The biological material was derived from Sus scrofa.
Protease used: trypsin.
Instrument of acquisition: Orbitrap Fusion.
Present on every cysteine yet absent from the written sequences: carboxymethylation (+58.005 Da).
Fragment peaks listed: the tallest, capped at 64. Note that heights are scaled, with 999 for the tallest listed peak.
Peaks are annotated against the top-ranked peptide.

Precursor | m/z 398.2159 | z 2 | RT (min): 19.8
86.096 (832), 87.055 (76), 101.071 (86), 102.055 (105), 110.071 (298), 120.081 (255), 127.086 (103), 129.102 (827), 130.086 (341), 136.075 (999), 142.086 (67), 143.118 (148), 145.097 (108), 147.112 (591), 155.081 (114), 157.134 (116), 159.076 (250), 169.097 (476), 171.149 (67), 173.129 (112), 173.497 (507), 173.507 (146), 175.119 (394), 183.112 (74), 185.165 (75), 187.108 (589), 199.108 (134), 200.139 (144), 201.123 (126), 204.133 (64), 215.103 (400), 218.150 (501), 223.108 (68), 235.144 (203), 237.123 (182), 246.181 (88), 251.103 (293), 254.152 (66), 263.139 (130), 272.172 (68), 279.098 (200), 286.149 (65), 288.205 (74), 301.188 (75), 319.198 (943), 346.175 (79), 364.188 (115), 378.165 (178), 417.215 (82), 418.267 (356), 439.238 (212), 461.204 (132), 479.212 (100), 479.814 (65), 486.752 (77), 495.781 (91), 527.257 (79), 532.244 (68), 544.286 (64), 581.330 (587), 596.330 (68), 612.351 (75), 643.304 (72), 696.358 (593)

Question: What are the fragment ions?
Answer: 129.102 -> y1-H2O, 130.086 -> y1-NH3, 136.075 -> imm Y, 147.112 -> y1, 187.108 -> a2, 200.139 -> y2-H2O, 201.123 -> y2-NH3, 215.103 -> b2, 218.150 -> y2, 235.144 -> internal-YV-CO, 251.103 -> internal-DY-CO, 263.139 -> internal-YV, 279.098 -> internal-DY, 301.188 -> y3-H2O, 319.198 -> y3, 346.175 -> internal-YVT-H2O, 364.188 -> internal-YVT, 378.165 -> b3, 418.267 -> y4, 479.212 -> internal-DYVT, 581.330 -> y5, 696.358 -> y6

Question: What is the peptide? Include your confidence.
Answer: VDYVTAK
Assignment confidence: confident